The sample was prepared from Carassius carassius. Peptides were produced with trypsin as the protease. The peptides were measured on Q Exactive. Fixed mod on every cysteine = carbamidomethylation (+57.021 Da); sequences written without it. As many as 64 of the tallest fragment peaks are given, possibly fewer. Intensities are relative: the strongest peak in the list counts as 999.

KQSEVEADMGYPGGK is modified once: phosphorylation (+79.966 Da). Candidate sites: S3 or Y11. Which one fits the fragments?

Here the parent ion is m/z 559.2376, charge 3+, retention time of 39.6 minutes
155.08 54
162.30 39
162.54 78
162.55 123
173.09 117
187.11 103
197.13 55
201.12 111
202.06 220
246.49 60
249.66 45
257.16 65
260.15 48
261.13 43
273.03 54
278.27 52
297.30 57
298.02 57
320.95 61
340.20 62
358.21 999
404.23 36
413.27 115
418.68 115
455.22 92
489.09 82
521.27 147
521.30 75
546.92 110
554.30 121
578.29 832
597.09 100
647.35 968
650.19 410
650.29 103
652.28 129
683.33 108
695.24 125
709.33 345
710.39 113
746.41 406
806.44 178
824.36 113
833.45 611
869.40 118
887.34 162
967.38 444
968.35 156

y6 at 578.29, y7 at 709.33 and b8 at 967.38 can be matched with the modification on S3, but not with it on Y11. Result: site S3, KQS(ph)EVEADMGYPGGK.

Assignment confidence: 0.99
Ion assignments:
ion	m/z
internal-PG	155.08
y2-NH3	187.11
b2	257.16
y4-H2O	340.20
y4	358.21
b4-H3PO4	455.22
y5	521.27
b5-H3PO4	554.30
y6	578.29
b5	652.28
b6-H3PO4	683.33
y7	709.33
y8	824.36
b8-H3PO4	869.40
b8	967.38